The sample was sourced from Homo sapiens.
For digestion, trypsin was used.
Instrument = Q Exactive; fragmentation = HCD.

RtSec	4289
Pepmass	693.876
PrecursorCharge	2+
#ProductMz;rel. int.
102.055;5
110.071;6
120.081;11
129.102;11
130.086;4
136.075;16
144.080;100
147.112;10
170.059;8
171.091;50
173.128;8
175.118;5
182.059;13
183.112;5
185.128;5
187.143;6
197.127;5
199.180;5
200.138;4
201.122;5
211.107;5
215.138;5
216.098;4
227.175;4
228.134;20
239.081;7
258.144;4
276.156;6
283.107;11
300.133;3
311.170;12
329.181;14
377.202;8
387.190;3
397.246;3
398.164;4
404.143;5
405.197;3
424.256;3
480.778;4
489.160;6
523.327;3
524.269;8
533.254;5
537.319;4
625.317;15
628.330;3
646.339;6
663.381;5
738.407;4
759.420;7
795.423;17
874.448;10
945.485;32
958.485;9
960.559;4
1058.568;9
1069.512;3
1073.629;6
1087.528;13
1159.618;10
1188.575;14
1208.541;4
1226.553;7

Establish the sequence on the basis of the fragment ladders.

Precursor neutral mass is 1385.737 Da (m/z 693.876, charge state 2+).

y ladder from the C-terminus, baseline water + proton = 19.018:
y1 147.112: +128.094 = K
y2 276.156: +129.044 = E
y3 405.197: +129.041 = E
y4 533.254: +128.057 = Q
y5 646.339: +113.085 = L/I
y6 759.420: +113.081 = L/I
y7 874.448: +115.028 = D
y8 945.485: +71.037 = A
y9 1058.568: +113.083 = L/I
y10 1159.618: +101.050 = T
From the end of the y ladder to the whole peptide (MH+): 227.13 = a gap that fits A + R, or L/I + N, or Q + V (order open)

Stepping through the b ions from the N-terminus, beginning from a proton (1.007):
b2 228.134: +227.127 = a gap that fits A + R, or L/I + N, or Q + V (order open)
b3 329.181: +101.047 = T
b ion 628.330: +299.149 = a gap that fits L/I + W (order open)

Together the steps give {227.127}TLADLLQEEK, with each open stretch written as its mass. Read L as L or I.

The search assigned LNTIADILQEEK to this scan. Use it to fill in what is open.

227.127 = LN (calculated 227.127)
Peptide mass: 1385.740 Da (calculated).

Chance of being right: 99%
Assignments:
m/z 147.112: y(1)
m/z 276.156: y(2)
m/z 405.197: y(3)
m/z 533.254: y(4)
m/z 646.339: y(5)
m/z 759.420: y(6)
m/z 874.448: y(7)
m/z 945.485: y(8)
m/z 1058.568: y(9)
m/z 1159.618: y(10)
m/z 228.134: b(2)
m/z 329.181: b(3)
m/z 628.330: b(6)
m/z 129.102: y(1)-H2O
m/z 130.086: y(1)-NH3
m/z 258.144: y(2)-H2O
m/z 387.190: y(3)-H2O
m/z 211.107: b(2)-NH3
m/z 311.170: b(3)-H2O
m/z 424.256: b(4)-H2O
m/z 200.138: a(2)
m/z 102.055: Imm-E